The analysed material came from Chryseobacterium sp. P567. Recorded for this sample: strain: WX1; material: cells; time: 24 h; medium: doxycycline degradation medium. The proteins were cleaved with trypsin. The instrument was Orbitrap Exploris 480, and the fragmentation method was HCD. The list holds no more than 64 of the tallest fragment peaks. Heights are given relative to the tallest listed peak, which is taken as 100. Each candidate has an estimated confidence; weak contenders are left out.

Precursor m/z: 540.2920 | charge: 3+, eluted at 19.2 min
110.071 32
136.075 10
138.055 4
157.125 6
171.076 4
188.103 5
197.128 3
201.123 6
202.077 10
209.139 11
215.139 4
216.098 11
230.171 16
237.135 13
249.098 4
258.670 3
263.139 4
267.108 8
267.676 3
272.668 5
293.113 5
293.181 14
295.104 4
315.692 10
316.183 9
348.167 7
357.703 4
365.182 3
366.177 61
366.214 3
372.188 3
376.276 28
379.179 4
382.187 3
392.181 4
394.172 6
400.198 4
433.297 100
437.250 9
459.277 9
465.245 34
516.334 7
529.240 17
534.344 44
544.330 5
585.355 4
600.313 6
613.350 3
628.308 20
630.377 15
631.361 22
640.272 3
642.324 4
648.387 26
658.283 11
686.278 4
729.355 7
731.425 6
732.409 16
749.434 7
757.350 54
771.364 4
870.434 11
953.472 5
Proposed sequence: VEHVYEITNTGK(+229.16)
Posterior probability: 99%
Modifications: a TMT 6/10/11-plex tag on K12
Theoretical neutral mass: 1617.8565 Da
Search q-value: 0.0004
From protein: DUF1573 domain-containing protein (EU348_01980, A0A411DHZ0)
Precursor neutral mass: 1617.854 Da
Order taken from the database: V1-H3
Fragment matches: 110.071 = imm H; 136.075 = imm Y; 188.103 = TN-28 internal; 197.128 = IT-18 internal; 201.123 = a2; 209.139 = HV-28 internal; 215.139 = IT internal; 216.098 = TN internal; 230.171 = tag ion; 237.135 = HV internal; 249.098 = EH-18 internal; 258.670 = y3-18^2+; 263.139 = VY internal; 267.108 = EH internal; 267.676 = y3^2+; 293.113 = YE internal; 315.692 = y4-18^2+; 316.183 = y4-17^2+; 348.167 = b3-18; 366.177 = b3; 366.214 = y5-18^2+; 376.276 = y1; 379.179 = b6^2+; 392.181 = VYE internal; 400.198 = HVY internal; 433.297 = y2; 437.250 = a4; 465.245 = b4; 516.334 = y3-18; 529.240 = EHVY internal; 534.344 = y3; 600.313 = a5; 628.308 = b5; 630.377 = y4-18; 631.361 = y4-17; 648.387 = y4; 729.355 = a6; 731.425 = y5-18; 732.409 = y5-17; 749.434 = y5; 757.350 = b6; 870.434 = b7; 953.472 = b8-18